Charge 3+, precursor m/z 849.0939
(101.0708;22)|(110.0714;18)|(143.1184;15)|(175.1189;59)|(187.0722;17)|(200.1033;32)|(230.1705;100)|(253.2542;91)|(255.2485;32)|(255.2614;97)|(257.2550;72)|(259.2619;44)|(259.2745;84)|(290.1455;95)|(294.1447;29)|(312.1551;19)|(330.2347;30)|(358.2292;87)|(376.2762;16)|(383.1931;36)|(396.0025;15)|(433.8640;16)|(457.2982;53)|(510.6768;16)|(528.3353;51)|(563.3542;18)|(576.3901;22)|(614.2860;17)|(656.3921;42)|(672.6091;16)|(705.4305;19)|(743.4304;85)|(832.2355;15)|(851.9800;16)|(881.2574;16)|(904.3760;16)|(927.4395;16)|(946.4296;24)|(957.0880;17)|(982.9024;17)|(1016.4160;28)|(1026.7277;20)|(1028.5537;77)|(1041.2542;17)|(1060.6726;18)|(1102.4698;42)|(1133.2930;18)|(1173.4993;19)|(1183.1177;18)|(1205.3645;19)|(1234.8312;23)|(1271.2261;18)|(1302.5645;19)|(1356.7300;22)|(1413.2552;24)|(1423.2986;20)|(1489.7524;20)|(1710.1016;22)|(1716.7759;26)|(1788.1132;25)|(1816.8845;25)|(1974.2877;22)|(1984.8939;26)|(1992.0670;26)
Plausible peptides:
1. [TMT6plex]-QVAQSVEGIVDAAQQAC[Carbamidomethyl]RDDR | 0.90
Mods: a TMT 6/10/11-plex tag on the N-terminus and carbamidomethylation on C17
Mass error: +1.8 ppm
Bond coverage: 8 of 20
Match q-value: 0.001
Precursor neutral mass: 2544.260 Da
Stretches of unproven order: V6-G8, I9-D19
Labelled peaks: 101.0708 imm(Q), 175.1189 y1+, 230.1705 whole tag, 290.1455 y2+, 330.2347 a1+, 358.2292 b1+, 457.2982 b2+, 528.3353 b3+, 656.3921 b4+, 743.4304 b5+, 1028.5537 b8+, 1102.4698 y9-NH3+, 1173.4993 y10-NH3+

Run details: Derived from Mytilus galloprovincialis. Sample details: run type: fraction series; material: hemocytes; tmt mix: 5 control and 5 Vibrio splendidus infected pools; fraction: high pH fraction 4. The peptides come from proteins digested with trypsin. The experiment used LTQ Orbitrap Elite as its mass spectrometer.